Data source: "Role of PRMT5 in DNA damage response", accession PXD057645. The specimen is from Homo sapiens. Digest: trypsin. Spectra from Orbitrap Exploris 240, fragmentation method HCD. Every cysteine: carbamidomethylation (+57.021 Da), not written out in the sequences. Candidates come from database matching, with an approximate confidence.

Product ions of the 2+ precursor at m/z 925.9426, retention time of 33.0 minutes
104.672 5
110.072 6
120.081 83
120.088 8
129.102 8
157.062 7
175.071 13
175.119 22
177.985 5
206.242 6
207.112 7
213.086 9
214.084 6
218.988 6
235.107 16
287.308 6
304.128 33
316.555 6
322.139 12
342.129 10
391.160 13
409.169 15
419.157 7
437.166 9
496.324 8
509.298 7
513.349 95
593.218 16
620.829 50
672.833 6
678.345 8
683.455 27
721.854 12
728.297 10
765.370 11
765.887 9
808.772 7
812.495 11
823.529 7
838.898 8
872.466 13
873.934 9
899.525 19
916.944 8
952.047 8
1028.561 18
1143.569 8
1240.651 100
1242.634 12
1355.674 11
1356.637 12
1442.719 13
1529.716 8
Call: SSFSSDPDESEGIPLKR
Assignment confidence: 0.99
Modified residues: none
Formula: C78H123N21O31
Calculated monoisotopic mass: 1849.8694 Da
Explained intensity: 78%
Precursor neutral mass: 1849.871 Da
Residues the ladder does not order: P7-D8, G12-I13, P14-K16
Peaks accounted for: 175.119 (y1), 513.349 (y4), 683.455 (y6), 812.495 (y7), 899.525 (y8), 1028.561 (y9), 1240.651 (y11), 620.829 (y11 2+), 1355.674 (y12), 678.345 (y12 2+), 1442.719 (y13), 721.854 (y13 2+), 1529.716 (y14), 765.370 (y14 2+), 175.071 (b2), 322.139 (b3), 409.169 (b4), 496.324 (y4-NH3), 157.062 (b2-H2O), 304.128 (b3-H2O), 391.160 (b4-H2O), 593.218 (b6-H2O), 916.944 (precursor-H2O 2+), 207.112 (int. SF-CO), 213.086 (int. DP), 235.107 (int. SF), 342.129 (int. PDE), 437.166 (int. FSSD), 120.081 (immonium F)